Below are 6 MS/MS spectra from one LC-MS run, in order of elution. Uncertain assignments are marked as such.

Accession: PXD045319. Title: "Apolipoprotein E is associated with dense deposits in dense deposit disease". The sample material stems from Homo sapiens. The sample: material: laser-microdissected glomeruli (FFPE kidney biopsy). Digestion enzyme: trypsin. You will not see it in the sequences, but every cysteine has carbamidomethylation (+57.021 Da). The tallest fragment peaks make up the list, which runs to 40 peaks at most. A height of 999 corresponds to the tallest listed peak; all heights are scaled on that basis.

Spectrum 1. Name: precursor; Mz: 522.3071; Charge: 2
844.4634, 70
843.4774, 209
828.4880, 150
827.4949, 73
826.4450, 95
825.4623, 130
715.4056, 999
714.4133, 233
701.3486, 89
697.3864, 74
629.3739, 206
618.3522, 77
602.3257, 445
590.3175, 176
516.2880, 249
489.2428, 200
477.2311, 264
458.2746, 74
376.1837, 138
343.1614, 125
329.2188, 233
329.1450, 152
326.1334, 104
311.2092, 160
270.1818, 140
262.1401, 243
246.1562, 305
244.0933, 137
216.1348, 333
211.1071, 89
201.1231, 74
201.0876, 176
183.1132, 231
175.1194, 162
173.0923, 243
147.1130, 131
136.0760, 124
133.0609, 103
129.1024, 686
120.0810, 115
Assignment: SKLPN(deam)SVLGK (prob. 0.60)
Labelled peaks:
ion	m/z
y7	715.4056
y1-18	129.1024
b2	216.1348
b3	329.2188
b3-18	311.2092
y8	828.4880
int(VLG)	270.1818
y1	147.1130
y6	618.3522
y7-18	697.3864

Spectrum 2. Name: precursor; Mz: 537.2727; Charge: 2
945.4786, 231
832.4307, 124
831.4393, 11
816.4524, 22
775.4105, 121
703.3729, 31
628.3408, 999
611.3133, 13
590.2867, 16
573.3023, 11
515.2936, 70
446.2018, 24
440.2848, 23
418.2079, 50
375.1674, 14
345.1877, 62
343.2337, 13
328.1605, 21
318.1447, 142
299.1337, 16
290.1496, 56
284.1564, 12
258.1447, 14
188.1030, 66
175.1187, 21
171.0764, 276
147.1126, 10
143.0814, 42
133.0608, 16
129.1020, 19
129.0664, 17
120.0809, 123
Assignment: GAP(ox)GFP(ox)GLP(ox)GR (prob. 0.75)
Labelled peaks:
ion	m/z
y6	628.3408
int(P(ox)G)	171.0764
y9	945.4786
int(P(ox)GF)	318.1447
y8	832.4307
F immonium	120.0809
y7	775.4105
y5	515.2936
y3	345.1877
a5	418.2079
int(P(ox)G-28)	143.0814
b5	446.2018
y3-17	328.1605
y1	175.1187
b2	129.0664
b4	299.1337
int(GFP(ox)G)	375.1674
y6-17	611.3133

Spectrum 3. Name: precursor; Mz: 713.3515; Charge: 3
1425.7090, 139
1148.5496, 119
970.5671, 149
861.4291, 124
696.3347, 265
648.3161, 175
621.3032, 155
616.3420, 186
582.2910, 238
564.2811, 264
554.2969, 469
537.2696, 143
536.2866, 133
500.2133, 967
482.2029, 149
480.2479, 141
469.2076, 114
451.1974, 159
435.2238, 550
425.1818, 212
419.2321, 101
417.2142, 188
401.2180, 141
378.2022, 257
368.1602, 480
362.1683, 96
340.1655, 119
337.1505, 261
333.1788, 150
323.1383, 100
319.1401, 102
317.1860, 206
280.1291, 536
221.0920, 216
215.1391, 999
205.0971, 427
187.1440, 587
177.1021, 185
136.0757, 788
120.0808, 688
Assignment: none found

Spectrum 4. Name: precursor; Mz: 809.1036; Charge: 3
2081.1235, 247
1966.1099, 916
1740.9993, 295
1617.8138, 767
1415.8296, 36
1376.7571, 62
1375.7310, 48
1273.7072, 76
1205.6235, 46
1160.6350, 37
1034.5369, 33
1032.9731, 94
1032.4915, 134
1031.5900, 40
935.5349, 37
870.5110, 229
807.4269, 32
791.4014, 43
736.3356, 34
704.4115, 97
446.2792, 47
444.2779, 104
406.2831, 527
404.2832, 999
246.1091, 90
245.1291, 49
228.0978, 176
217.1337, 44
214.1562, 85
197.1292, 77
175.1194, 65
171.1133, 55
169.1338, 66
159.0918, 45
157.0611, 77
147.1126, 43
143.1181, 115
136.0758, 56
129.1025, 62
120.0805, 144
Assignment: SSAVDPEPQVK(me)LEDVLPLAFTR (prob. 0.40)
Labelled peaks:
ion	m/z
y17	1966.1099
y18	2081.1235
y15^2+	870.5110
b3-18	228.0978
F immonium	120.0805
y6	704.4115
b3	246.1091
b2-18	157.0611
y11	1273.7072
y1	175.1194
y9	1031.5900
y10	1160.6350
y12	1415.8296

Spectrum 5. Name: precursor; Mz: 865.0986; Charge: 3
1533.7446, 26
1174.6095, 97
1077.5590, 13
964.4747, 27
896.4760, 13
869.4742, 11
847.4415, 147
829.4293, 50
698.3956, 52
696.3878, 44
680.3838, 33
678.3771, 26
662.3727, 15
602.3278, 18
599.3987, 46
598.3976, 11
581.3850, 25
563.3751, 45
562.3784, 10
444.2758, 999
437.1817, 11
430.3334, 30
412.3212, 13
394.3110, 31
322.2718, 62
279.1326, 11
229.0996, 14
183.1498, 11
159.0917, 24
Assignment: SYWLASAAPLPMMPLSEEAIRPY (prob. 0.90)
Labelled peaks:
ion	m/z
y10	1174.6095
y8	964.4747
y13	1533.7446
W immonium	159.0917
y5-17	602.3278
y9	1077.5590
y2	279.1326
b3	437.1817

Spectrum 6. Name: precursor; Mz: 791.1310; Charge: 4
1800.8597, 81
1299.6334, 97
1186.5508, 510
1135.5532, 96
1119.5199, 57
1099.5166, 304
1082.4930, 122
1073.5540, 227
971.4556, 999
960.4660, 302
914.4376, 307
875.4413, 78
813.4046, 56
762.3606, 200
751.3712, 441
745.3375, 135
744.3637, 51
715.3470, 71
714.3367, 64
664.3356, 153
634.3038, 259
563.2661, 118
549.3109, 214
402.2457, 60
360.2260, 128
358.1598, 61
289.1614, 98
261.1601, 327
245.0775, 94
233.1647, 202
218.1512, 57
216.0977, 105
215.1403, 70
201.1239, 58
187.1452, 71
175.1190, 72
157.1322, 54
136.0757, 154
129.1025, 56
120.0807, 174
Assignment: ALEQQVEEMK(me)TQLEELEDELQATEDAK (prob. 0.20); else ALE(me)QQVEEMKTQLEELEDELQATEDAK (prob. 0.05); else ALEQQVE(me)EMKTQLEELEDELQATEDAK (prob. 0.05); else ALEQQVEE(me)MKTQLEELEDELQATEDAK (prob. 0.05)
The site of the modification is ambiguous.
Labelled peaks, assuming the first:
ion	m/z
y6	634.3038
y7	762.3606
y7-17	745.3375
y5	563.2661
b15	1800.8597
y8	875.4413
b12^2+	715.3470
y2-17	201.1239
y10	1119.5199
y2	218.1512
y1-18	129.1025
a2	157.1322
y7-18	744.3637